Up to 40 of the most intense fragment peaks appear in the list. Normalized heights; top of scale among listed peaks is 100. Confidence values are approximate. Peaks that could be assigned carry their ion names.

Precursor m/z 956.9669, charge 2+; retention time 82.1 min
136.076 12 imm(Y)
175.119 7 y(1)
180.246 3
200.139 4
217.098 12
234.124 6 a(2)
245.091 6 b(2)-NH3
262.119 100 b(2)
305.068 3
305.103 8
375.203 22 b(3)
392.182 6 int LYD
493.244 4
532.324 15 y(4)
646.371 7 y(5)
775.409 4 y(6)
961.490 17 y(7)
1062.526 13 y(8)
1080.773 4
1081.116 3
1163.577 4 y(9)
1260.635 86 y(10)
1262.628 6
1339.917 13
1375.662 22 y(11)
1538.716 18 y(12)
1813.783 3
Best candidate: FNLYDPTTWENPFIR (99%)
Formula: C91H125N21O25; Monoisotopic mass: 1911.9155 Da; Precursor error: +1.9 ppm; Explained intensity: 85%; Bond coverage: 11 of 14; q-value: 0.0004; From protein: Uncharacterized protein (SMACR_05172, A0A8S8ZQX4); Precursor neutral mass: 1911.919 Da; Order taken from the database: F1-N2, P12-I14

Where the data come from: Sample source (organism): Sordaria macrospora. Sample conditions: genotype: wild type; medium: SWG medium. The peptides result from digestion with trypsin. Note that the data were acquired on Q Exactive HF with HCD fragmentation.